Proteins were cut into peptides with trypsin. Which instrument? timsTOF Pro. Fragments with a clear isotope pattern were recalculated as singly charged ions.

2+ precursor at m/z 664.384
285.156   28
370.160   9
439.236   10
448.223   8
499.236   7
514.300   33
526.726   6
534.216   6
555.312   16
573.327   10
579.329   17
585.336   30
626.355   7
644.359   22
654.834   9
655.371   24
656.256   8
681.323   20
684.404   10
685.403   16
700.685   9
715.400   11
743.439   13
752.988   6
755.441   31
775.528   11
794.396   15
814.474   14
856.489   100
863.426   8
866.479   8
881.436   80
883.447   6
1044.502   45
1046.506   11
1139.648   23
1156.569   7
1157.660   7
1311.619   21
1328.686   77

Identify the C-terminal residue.
Arginine, symbol R.

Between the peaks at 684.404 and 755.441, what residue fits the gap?
The match is alanine (A): gap 71.037, residue mass 71.037.

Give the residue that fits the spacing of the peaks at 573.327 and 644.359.
Gap of 71.032 observed, consistent with residue mass 71.037 for alanine (A).

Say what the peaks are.
y4+ 514.300; y5+ 585.336; y6+ 684.404; y7+ 755.441; y8+ 856.489; y10+ 1157.660; y10++ 579.329; b5+ 573.327; b6+ 644.359; b7+ 743.439; b8+ 814.474; y10-H2O+ 1139.648; b5-H2O+ 555.312; b6-H2O+ 626.355; precursor-H2O++ 655.371

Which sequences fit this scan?
AVSK[+86.0368]TAVAPIER [highly likely]